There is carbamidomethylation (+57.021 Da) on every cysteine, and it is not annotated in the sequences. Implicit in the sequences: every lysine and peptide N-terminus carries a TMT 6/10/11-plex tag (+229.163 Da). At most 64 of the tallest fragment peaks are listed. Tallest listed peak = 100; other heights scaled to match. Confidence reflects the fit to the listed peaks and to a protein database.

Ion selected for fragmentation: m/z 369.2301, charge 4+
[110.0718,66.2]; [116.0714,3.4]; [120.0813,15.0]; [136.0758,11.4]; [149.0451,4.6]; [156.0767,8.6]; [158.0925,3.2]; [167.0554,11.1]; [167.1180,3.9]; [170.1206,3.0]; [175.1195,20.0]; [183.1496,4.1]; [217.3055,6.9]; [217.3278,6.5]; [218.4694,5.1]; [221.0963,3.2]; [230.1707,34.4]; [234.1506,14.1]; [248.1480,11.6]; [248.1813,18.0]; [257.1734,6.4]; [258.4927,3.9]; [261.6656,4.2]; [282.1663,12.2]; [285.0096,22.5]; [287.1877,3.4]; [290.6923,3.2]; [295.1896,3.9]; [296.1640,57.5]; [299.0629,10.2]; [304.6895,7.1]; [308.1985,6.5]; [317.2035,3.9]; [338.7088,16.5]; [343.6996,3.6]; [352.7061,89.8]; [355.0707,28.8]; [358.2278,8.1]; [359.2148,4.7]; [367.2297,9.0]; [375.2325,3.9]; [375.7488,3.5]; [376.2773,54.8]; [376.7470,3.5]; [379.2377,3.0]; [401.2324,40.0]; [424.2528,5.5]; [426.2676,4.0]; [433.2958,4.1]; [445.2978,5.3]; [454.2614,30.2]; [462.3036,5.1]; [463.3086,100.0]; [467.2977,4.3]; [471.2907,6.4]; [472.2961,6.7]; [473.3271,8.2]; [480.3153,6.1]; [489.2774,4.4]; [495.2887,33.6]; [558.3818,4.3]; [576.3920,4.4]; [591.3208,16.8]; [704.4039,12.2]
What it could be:
- SHHLPPLSK, probability 99%
Modifications: only the fixed ones; Molecular formula: C62[13C]8H114N16[15N]2O16; Calculated monoisotopic mass: 1472.8869 Da; Error: +3.0 ppm; Backbone bonds with an ion: 8 of 8; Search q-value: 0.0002; Precursor neutral mass: 1472.891 Da; Residues the ladder does not order: none
Peak labels:
[110.0718,66.2] <H immonium>; [116.0714,3.4] <unassigned>; [120.0813,15.0] <unassigned>; [136.0758,11.4] <unassigned>; [149.0451,4.6] <unassigned>; [156.0767,8.6] <unassigned>; [158.0925,3.2] <unassigned>; [167.0554,11.1] <unassigned>; [167.1180,3.9] <unassigned>; [170.1206,3.0] <unassigned>; [175.1195,20.0] <unassigned>; [183.1496,4.1] <unassigned>; [217.3055,6.9] <unassigned>; [217.3278,6.5] <unassigned>; [218.4694,5.1] <unassigned>; [221.0963,3.2] <unassigned>; [230.1707,34.4] <whole tag>; [234.1506,14.1] <unassigned>; [248.1480,11.6] <unassigned>; [248.1813,18.0] <unassigned>; [257.1734,6.4] <unassigned>; [258.4927,3.9] <unassigned>; [261.6656,4.2] <unassigned>; [282.1663,12.2] <unassigned>; [285.0096,22.5] <unassigned>; [287.1877,3.4] <unassigned>; [290.6923,3.2] <unassigned>; [295.1896,3.9] <unassigned>; [296.1640,57.5] <b(3)^2>; [299.0629,10.2] <unassigned>; [304.6895,7.1] <unassigned>; [308.1985,6.5] <int. LPP>; [317.2035,3.9] <b(1)>; [338.7088,16.5] <unassigned>; [343.6996,3.6] <b(4)-H2O^2>; [352.7061,89.8] <b(4)^2>; [355.0707,28.8] <unassigned>; [358.2278,8.1] <unassigned>; [359.2148,4.7] <unassigned>; [367.2297,9.0] <unassigned>; [375.2325,3.9] <unassigned>; [375.7488,3.5] <unassigned>; [376.2773,54.8] <y(1)>; [376.7470,3.5] <y(5)-H2O^2>; [379.2377,3.0] <unassigned>; [401.2324,40.0] <b(5)^2>; [424.2528,5.5] <unassigned>; [426.2676,4.0] <a(2)>; [433.2958,4.1] <unassigned>; [445.2978,5.3] <y(2)-H2O>; [454.2614,30.2] <b(2)>; [462.3036,5.1] <unassigned>; [463.3086,100.0] <y(2)>; [467.2977,4.3] <unassigned>; [471.2907,6.4] <unassigned>; [472.2961,6.7] <unassigned>; [473.3271,8.2] <unassigned>; [480.3153,6.1] <unassigned>; [489.2774,4.4] <unassigned>; [495.2887,33.6] <unassigned>; [558.3818,4.3] <y(3)-H2O>; [576.3920,4.4] <y(3)>; [591.3208,16.8] <b(3)>; [704.4039,12.2] <b(4)>

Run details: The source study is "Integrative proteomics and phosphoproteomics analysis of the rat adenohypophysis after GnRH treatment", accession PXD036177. The material is from Rattus norvegicus. The study asks how gonadotropin-releasing hormone (GnRH) stimulation changes protein abundance and protein phosphorylation in the rat adenohypophysis, in relation to FSH synthesis and secretion. Male rats received a GnRH analog (gonadorelin) or served as negative controls, three pooled replicates per group. Samples were TMT-labelled, combined, fractionated by high-pH HPLC and analysed for the proteome and an IMAC-enriched phosphoproteome. Sample details: material: adenohypophysis; multiplexed conditions: negative control and GnRH (gonadorelin) treated. The peptides result from digestion with trypsin. For these measurements the instrument was Q Exactive HF and fragmentation was done by HCD.